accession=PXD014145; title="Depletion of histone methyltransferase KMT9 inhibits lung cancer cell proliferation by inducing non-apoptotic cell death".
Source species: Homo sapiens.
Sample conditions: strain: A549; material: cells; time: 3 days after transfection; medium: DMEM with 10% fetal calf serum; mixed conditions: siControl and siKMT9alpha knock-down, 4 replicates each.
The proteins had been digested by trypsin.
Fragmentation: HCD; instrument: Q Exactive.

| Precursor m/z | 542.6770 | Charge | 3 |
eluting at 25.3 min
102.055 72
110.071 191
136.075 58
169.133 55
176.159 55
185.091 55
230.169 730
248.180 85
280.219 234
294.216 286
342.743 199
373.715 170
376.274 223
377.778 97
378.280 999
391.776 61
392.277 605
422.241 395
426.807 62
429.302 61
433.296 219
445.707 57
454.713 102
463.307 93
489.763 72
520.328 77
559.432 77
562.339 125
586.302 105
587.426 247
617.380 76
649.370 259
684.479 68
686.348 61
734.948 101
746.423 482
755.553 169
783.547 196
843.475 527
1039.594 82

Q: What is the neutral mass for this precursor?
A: 1625.009 Da, from (m/z − 1.00728) × 3.

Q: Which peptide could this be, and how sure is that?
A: {"[+229.1629]-K[+229.1629]PVPPSEGK[+229.1629]": 0.99}

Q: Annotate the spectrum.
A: [(102.06, "immonium E"), (185.09, "internal-PS"), (230.17, "tag ion"), (294.22, "b(1)^2+"), (342.74, "b(2)^2+"), (373.72, "y(5)^2+"), (376.27, "y(1)"), (392.28, "b(3)^2+"), (422.24, "y(6)^2+"), (433.30, "y(2)"), (559.43, "a(1)"), (562.34, "y(3)"), (587.43, "b(1)"), (649.37, "y(4)"), (684.48, "b(2)"), (746.42, "y(5)"), (755.55, "a(3)"), (783.55, "b(3)"), (843.48, "y(6)"), (1039.59, "y(8)")]

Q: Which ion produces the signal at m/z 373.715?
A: m/z 373.715 is labelled y(5)^2+, which refers to the last 5 residues (PSEGK), charge 2+.